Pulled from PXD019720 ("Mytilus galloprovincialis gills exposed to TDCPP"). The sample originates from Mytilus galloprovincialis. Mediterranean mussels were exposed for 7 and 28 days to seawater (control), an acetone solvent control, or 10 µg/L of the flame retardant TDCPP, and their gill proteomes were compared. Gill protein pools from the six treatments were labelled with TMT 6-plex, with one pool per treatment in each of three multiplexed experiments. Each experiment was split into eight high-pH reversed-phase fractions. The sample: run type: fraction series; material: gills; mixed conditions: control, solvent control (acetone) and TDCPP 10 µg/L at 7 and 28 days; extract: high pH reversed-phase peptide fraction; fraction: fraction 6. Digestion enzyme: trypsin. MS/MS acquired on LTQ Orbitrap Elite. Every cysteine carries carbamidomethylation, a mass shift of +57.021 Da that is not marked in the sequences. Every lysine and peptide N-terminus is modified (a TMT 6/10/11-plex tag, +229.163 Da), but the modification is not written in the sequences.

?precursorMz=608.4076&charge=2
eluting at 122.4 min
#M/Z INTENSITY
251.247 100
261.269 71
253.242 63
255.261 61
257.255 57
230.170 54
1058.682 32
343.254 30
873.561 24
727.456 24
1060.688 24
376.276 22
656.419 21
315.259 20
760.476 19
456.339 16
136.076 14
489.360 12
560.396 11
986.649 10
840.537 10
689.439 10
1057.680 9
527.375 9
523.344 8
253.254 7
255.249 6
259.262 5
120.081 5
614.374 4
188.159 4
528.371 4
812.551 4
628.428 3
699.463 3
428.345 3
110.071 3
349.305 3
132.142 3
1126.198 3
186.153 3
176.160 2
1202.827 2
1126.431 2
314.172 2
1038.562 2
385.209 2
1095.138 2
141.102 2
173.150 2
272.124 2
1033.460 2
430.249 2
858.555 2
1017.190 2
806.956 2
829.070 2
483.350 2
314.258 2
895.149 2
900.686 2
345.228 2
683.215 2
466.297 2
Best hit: LIAEAIK (confidence 98%)
Elemental formula: C51[13C]8H104N10[15N]2O14
Calculated monoisotopic mass: 1214.8004 Da
Precursor error: +0.2 ppm
Backbone bonds with an ion: 6 of 6
Neutral mass: 1214.801 Da
Order taken from the database: none
Marked peaks:
230.170 → whole tag
272.124 → int AEA
314.172 → int IAE
315.259 → a1
343.254 → b1
376.276 → y1
385.209 → int IAEA
428.345 → a2
456.339 → b2
489.360 → y2
527.375 → b3
560.396 → y3
628.428 → a4
656.419 → b4
689.439 → y4
699.463 → a5
727.456 → b5
760.476 → y5
840.537 → b6
873.561 → y6